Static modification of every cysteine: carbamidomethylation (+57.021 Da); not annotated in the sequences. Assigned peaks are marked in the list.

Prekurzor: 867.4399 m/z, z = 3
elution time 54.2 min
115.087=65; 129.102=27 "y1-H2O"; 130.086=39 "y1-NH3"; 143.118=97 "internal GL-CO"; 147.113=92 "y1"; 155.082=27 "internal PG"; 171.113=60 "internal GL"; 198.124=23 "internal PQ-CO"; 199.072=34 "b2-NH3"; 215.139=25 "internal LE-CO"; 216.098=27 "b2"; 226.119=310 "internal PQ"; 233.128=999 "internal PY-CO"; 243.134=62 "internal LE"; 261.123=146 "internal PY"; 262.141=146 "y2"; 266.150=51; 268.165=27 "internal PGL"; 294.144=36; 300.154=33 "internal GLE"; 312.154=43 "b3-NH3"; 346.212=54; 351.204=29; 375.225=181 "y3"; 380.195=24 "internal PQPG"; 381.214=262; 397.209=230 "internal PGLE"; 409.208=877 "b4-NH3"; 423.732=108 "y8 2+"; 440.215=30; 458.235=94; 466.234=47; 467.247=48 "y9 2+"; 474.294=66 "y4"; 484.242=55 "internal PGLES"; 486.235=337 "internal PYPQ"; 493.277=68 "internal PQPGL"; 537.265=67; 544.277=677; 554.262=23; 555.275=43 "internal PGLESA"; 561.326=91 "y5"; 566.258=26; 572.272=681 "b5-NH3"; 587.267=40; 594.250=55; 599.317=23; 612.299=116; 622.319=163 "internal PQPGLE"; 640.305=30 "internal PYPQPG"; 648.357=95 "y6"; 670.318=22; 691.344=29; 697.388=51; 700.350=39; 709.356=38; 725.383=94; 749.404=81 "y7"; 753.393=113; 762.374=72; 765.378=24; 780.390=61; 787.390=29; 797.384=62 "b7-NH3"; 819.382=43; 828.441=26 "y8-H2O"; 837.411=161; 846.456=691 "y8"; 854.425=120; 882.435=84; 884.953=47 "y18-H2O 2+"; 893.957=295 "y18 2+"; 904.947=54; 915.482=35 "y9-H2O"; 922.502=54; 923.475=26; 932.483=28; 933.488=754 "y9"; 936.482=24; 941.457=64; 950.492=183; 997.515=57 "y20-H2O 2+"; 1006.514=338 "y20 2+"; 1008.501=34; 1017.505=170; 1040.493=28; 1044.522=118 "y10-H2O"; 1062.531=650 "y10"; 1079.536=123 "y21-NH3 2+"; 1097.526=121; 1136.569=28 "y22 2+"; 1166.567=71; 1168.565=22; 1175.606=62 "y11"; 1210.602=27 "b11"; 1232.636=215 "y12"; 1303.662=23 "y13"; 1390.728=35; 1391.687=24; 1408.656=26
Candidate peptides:
1. QSLPYPQPGLESAGIESPTSSVLDK (secure, 99%)
Chemical formula: C114H182N28O41
Calculated monoisotopic mass: 2599.3017 Da
Precursor mass error: -1.5 ppm
Intensity explained: 71%
Bonds covered: 18 of 24
Organism: Homo sapiens
Precursor neutral mass: 2599.298 Da
Order taken from the database: Q1-S2, P4-Y5, P6-Q7, P8-E11

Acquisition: Organism of origin: Homo sapiens. Protease for the digest: trypsin. Precursor fragmentation: HCD.